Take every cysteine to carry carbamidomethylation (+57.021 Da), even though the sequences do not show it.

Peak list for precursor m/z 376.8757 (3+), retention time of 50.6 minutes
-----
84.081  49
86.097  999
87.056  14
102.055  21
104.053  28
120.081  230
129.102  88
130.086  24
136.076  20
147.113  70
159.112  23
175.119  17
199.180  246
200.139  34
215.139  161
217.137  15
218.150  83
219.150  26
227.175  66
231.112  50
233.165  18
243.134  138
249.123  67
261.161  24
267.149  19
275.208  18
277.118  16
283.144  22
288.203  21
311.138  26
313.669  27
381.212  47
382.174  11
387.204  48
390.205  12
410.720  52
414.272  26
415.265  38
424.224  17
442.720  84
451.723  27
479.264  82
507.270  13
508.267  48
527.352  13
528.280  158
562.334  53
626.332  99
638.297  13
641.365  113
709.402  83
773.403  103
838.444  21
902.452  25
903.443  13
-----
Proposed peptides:
  ILEFFGM(ox)KK: firm
Modifications: oxidation on M7
Chemical formula: C54H85N11O13S
Bonds covered: 7 of 8
Source protein: Protein disulfide-isomerase (100121753, A0A7M7G6G1)
Order taken from the database: G6-M7
Identified fragments: 84.081: Imm-K-NH3 | 86.097: Imm-L/I | 102.055: Imm-E | 104.053: Imm-M | 120.081: Imm-F | 129.102: y1-H2O+ | 130.086: y1-NH3+ | 147.113: y1+ | 199.180: a2+ | 215.139: int LE-CO | 227.175: b2+ | 243.134: int LE | 249.123: int EF-CO | 275.208: y2+ | 277.118: int EF | 313.669: y5++ | 387.204: y6++ | 390.205: int LEF | 415.265: y4-CH4SO+ | 442.720: y7-H2O++ | 451.723: y7++ | 479.264: y4+ | 508.267: y8++ | 562.334: y5-CH4SO+ | 626.332: y5+ | 709.402: y6-CH4SO+ | 773.403: y6+ | 838.444: y7-CH4SO+ | 902.452: y7+

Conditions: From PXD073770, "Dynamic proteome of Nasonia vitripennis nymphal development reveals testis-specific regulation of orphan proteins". Derived from Nasonia vitripennis. Digestion was done with trypsin. The peptides were measured on Q Exactive HF.